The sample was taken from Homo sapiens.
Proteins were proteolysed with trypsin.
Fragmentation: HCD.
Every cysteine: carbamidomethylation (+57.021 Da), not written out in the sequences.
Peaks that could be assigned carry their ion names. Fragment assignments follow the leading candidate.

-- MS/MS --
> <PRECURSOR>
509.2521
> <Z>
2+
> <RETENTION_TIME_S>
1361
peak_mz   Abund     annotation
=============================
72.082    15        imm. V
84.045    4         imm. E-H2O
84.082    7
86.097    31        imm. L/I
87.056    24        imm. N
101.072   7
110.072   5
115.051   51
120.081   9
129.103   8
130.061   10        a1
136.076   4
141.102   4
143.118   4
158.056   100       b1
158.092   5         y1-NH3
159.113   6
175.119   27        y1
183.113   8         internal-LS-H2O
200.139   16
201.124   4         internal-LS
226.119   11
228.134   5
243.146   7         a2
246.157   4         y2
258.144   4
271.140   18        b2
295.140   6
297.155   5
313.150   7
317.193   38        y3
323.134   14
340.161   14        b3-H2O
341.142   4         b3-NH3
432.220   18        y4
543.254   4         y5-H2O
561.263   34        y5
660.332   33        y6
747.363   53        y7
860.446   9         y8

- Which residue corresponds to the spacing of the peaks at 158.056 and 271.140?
  A gap of 113.084 fits leucine or isoleucine (L/I), residue mass 113.084.

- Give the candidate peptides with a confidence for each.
  * (carb)-NLSVEDAAR (prob. 99%)

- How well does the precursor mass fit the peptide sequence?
  By calculation the m/z is 509.2516, which means an error of +0.9 ppm.